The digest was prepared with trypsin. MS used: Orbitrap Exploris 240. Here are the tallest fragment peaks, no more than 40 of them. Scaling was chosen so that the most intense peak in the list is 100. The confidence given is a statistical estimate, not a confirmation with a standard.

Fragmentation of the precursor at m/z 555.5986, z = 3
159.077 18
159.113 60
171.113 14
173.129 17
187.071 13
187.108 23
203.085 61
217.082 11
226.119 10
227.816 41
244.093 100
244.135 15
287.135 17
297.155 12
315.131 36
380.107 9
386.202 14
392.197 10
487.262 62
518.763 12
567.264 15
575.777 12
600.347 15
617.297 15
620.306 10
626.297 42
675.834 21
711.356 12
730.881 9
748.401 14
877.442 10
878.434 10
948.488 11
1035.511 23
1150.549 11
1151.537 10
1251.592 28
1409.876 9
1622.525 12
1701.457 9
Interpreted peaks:
159.077 SA internal
171.113 AV internal
187.071 DA internal
217.082 TN[Deamidated] internal
244.093 b3
287.135 a4
315.131 b4
392.197 y3
567.264 y10-NH3++
575.777 y10++
617.297 y11-H2O++
620.306 y5
626.297 y11++
675.834 y12++
711.356 y13++
748.401 y6
877.442 y7
948.488 y8
1035.511 y9
1150.549 y10
1251.592 y11
Best hit: AGDAVTN[Deamidated]SAEKVENKM
Confidence: 0.99
Molecular formula: C67H113N19O28S
Error: +1.0 ppm
Matched intensity: 52%
Observed mass: 1663.774 Da